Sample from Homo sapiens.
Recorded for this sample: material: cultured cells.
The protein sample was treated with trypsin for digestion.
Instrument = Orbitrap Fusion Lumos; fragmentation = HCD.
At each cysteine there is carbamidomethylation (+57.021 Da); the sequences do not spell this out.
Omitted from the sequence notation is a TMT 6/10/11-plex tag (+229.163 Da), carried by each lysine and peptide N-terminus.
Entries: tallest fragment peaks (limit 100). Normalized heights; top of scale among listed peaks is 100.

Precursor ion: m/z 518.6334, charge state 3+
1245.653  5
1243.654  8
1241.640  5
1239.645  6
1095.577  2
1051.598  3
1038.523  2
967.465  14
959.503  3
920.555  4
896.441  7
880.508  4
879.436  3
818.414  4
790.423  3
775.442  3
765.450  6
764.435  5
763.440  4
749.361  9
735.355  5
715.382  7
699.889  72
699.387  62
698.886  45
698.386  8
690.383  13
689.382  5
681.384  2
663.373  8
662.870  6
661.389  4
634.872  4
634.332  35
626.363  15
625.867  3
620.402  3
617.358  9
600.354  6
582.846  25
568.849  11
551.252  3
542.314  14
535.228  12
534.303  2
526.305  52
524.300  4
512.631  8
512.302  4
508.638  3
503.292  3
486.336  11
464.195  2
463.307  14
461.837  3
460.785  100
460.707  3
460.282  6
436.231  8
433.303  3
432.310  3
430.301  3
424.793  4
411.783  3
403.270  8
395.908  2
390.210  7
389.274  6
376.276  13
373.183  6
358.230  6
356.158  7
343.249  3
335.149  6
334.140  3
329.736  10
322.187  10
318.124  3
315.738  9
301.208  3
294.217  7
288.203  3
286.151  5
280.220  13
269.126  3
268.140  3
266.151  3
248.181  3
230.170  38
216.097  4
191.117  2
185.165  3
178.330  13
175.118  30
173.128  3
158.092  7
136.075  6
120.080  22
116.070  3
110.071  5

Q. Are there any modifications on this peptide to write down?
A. No, nothing to report.

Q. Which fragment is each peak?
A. {"y1": 175.118, "y3": 390.210, "y4": 503.292, "y5": 634.332, "y6": 749.361, "y8": 967.465, "b1^2": 294.217, "b2^2": 329.736, "b3^2": 403.270, "b4": 920.555, "b4^2": 460.785, "b5": 1051.598, "b5^2": 526.305, "b6^2": 582.846, "b7^2": 626.363, "b8^2": 690.383, "y1-17": 158.092, "y2-17": 286.151, "y3-17": 373.183, "b7-18^2": 617.358, "b8-18^2": 681.384, "precursor-18^3": 512.631, "internal SQ": 216.097, "internal AFD": 334.140, "F immonium": 120.080, "cleaved tag": 230.170}

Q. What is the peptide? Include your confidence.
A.
* KAFDMISQR - almost certain

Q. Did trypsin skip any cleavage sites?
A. The sequence shows 1: after K1.

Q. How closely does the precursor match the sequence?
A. Calculated m/z 518.6340 implies an error of -1.1 ppm.

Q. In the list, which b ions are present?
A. b1, b2, b3, b4, b5, b6, b7 and b8.

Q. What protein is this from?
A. PDZ domain-containing protein GIPC1 (GIPC1, O14908), residues 216 to 224.